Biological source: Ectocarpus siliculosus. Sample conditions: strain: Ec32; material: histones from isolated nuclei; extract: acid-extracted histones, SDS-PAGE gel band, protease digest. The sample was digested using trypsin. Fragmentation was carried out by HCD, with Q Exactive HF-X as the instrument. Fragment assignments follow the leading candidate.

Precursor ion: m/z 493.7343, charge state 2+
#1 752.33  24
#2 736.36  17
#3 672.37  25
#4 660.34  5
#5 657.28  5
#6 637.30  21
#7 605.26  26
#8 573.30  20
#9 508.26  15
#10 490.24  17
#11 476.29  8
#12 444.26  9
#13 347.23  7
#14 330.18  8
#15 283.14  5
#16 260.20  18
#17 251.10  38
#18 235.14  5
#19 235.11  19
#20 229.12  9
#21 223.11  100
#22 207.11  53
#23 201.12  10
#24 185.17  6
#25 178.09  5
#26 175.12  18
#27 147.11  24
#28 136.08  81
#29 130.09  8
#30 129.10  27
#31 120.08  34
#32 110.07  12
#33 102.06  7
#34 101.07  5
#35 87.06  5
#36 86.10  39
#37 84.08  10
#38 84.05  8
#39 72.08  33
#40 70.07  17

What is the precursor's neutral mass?
It is 985.454 Da, since (m/z − 1.00728) × 2 gives that value.

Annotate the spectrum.
- y1, 175.12
- y4, 508.26
- y5, 637.30
- y6, 736.36
- b2, 251.10
- y4-CH4SO, 444.26
- y5-CH4SO, 573.30
- y6-CH4SO, 672.37
- a2, 223.11
- internal-VE-CO, 201.12
- internal-VE, 229.12
- imm(V), 72.08
- imm(E-H2O), 84.05
- imm(E), 102.06
- imm(Y), 136.08

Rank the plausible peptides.
SYVESVM(+15.99)R
Confidence: high, 99%

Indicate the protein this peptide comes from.
V-type proton ATPase subunit C (Esi_0048_0106, D7G2Q6), residues 361 to 368.

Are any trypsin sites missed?
The peptide contains none.